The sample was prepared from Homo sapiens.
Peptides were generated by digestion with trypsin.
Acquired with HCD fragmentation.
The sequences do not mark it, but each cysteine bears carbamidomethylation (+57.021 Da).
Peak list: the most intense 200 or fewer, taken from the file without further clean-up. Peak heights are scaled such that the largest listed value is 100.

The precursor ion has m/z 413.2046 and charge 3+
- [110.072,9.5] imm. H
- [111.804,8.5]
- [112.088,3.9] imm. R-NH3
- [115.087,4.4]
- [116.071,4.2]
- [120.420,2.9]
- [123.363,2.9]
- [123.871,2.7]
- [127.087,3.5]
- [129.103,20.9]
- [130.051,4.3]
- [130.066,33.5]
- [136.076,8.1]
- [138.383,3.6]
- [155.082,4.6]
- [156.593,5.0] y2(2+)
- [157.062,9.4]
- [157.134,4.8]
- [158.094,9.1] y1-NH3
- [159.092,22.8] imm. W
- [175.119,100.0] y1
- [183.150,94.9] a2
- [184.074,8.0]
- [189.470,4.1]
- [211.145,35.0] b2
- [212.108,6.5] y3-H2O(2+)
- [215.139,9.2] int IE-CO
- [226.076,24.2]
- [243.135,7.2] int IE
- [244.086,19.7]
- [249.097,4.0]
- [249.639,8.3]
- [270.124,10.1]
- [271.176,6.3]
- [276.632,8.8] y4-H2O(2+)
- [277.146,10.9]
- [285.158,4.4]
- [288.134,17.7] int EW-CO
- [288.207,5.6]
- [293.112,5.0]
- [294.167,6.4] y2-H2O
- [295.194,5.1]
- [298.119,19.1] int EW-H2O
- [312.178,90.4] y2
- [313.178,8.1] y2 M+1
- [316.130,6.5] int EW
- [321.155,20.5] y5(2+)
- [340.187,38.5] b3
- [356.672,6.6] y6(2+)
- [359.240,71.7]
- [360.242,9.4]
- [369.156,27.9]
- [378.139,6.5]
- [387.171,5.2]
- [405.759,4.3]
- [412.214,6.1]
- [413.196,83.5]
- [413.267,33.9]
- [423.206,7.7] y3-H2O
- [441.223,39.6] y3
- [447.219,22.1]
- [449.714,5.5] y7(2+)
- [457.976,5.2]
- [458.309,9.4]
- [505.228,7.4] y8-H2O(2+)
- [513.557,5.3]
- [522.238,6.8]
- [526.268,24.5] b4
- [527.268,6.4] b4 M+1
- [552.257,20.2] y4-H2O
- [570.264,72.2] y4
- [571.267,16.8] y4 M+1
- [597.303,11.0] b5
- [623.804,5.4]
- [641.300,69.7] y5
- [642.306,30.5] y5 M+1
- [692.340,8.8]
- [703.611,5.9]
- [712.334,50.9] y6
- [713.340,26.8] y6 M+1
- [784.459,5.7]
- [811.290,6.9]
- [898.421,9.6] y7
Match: PIEWAAEEHR
Estimated confidence: 0.99
Next best: none found
Chemical formula: C55H80N16O17
Calculated mass: 1236.5887 Da
Precursor error: +2.6 ppm
Bond coverage: 8 of 9
Neutral mass: 1236.592 Da
Residues whose order the peaks leave open: P1-I2